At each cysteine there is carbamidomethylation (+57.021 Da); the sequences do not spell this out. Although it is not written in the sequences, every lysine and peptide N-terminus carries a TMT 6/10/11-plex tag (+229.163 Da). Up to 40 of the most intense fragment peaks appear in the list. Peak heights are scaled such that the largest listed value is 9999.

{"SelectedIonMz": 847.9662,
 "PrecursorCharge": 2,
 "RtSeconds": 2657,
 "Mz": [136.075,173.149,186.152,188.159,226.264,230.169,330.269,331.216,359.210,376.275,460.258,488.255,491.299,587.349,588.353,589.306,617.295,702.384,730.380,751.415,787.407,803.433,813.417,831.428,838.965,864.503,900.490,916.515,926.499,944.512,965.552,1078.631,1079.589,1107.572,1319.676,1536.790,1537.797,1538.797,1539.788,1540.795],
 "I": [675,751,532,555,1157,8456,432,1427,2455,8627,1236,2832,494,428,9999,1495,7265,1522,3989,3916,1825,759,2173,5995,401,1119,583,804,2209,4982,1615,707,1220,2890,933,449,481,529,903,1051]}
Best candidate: EEEITLYPDK (confidence 99%)
Backbone bonds with an ion: 9 of 9; Taxon: Homo sapiens
Ions assigned: y3 at 588.353; y1 at 376.275; whole tag at 230.169; b3 at 617.295; b5 at 831.428; b6 at 944.512; b4 at 730.380; y4 at 751.415; b7 at 1107.572; b2 at 488.255; b1 at 359.210; b6-H2O at 926.499; b5-H2O at 813.417; y6 at 965.552; a4 at 702.384; a3 at 589.306; a1 at 331.216; a2 at 460.258; y5 at 864.503; a6 at 916.515; a5 at 803.433; y7 at 1078.631; imm(Y) at 136.075; y2 at 491.299; precursor-H2O 2+ at 838.965

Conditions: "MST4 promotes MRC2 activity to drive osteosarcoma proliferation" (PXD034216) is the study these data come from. Taxon: Homo sapiens. Conditions of this sample: strain: SaOS-2; material: osteosarcoma cells; tmt mix: MST4 overexpression and empty vector control, three replicates each. The protease used was trypsin. Peptides were fragmented with HCD and the spectra were recorded on Orbitrap Fusion.